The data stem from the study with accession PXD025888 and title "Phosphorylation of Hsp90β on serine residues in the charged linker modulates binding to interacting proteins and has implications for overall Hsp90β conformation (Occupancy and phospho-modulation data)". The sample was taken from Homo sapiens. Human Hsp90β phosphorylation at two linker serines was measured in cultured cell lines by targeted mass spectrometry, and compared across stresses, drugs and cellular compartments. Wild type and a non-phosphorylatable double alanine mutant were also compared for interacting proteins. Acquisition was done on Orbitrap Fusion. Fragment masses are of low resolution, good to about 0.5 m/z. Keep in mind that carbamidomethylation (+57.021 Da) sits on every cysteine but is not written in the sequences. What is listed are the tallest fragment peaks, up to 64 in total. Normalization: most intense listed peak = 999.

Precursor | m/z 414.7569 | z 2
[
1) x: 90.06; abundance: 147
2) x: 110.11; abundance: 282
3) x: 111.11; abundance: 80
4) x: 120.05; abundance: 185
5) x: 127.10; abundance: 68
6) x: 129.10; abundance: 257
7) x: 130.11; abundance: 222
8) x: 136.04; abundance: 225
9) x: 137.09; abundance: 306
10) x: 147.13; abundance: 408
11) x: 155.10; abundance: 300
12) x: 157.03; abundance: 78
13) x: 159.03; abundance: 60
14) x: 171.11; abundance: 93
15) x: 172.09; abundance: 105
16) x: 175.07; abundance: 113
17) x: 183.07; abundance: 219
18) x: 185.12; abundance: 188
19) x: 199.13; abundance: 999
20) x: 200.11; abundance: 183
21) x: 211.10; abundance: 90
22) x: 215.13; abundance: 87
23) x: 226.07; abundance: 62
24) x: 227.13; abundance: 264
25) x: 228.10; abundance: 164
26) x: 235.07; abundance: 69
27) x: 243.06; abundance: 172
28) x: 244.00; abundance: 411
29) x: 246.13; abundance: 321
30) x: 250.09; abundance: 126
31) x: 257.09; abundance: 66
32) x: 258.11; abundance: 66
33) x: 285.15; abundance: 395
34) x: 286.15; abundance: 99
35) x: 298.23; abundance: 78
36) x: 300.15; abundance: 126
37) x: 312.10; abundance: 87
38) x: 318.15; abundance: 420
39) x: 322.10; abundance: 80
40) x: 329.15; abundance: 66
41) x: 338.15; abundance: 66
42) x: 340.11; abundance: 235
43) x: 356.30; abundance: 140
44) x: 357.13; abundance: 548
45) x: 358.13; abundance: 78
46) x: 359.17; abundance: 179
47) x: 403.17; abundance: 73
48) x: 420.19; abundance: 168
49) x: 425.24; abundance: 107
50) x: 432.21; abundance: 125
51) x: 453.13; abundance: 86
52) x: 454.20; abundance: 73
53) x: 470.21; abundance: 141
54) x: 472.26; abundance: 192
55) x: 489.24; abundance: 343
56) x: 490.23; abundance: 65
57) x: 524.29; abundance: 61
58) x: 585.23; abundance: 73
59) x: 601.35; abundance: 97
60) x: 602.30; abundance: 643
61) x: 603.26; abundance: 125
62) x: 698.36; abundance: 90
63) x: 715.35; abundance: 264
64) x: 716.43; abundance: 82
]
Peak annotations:
136.04 Y immonium
137.09 y_1-H2O
155.10 y_1
199.13 a_2
227.13 b_2
300.15 y_2-H2O
318.15 y_2
340.11 b_3
432.21 y_3
489.24 y_4
490.23 y_4 M+1
585.23 y_5-NH3
602.30 y_5
603.26 y_5 M+1
698.36 y_6-NH3
715.35 y_6
716.43 y_6 M+1
Candidates:
1) LILGNYK(+8.01) (confidence 99%)
Mods: a heavy SILAC label on K7
Calculated mass: 827.4996 Da
Precursor error: -0.5 ppm
Explained intensity: 40%
Protein's organism: Homo sapiens
Measured neutral mass: 827.499 Da